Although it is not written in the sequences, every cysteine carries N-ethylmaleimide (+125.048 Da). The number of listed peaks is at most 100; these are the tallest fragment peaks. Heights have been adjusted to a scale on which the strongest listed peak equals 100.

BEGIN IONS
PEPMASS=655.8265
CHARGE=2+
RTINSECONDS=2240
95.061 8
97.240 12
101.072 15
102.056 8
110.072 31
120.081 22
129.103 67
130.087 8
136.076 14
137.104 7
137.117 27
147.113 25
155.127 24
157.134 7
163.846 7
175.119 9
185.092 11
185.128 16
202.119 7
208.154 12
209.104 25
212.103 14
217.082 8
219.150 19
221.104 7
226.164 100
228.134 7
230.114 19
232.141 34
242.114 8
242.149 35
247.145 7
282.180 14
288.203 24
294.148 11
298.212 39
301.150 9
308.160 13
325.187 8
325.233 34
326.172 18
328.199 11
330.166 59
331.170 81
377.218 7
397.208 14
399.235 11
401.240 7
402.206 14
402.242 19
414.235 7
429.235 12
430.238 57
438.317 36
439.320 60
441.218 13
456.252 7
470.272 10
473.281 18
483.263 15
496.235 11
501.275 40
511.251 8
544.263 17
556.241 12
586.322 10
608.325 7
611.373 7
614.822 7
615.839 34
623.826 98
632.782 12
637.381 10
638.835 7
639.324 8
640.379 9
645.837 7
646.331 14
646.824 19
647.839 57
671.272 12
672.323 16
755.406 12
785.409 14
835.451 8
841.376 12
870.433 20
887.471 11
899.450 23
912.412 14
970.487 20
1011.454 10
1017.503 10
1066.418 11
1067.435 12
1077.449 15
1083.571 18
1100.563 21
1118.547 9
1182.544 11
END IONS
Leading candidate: KGAAAAGLN(+0.98)DFM(+15.99)K
Confidence: 90%
Elemental formula: C56H91N15O19S
Explained intensity: 22%
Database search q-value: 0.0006
Protein's organism: Drosophila melanogaster
Marked peaks: 120.081: immonium F; 129.103: y1-H2O; 130.087: y1-NH3; 147.113: y1; 294.148: y2; 328.199: b4; 377.218: y3-CH4SO; 399.235: b5; 441.218: y3; 470.272: b6; 556.241: y4; 623.826: parent-CH4SO^2+; 640.379: b8; 646.824: parent-H2O^2+; 671.272: y5; 755.406: b9; 841.376: y7; 870.433: b10; 912.412: y8; 1017.503: b11; 1118.547: y12-CH4SO; 1182.544: y12

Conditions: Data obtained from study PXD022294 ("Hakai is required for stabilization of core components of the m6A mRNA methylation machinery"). Sample: Drosophila melanogaster. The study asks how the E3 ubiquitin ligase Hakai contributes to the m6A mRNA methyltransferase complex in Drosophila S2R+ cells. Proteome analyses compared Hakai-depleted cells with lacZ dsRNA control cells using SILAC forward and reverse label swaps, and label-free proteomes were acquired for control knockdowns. Experimental condition: strain: S2R+; material: cells; silac mix: Hakai knockdown (heavy) vs lacZ control knockdown (light), forward. Proteolysis was carried out with trypsin. Peptides were fragmented with HCD and the spectra were recorded on Q Exactive Plus.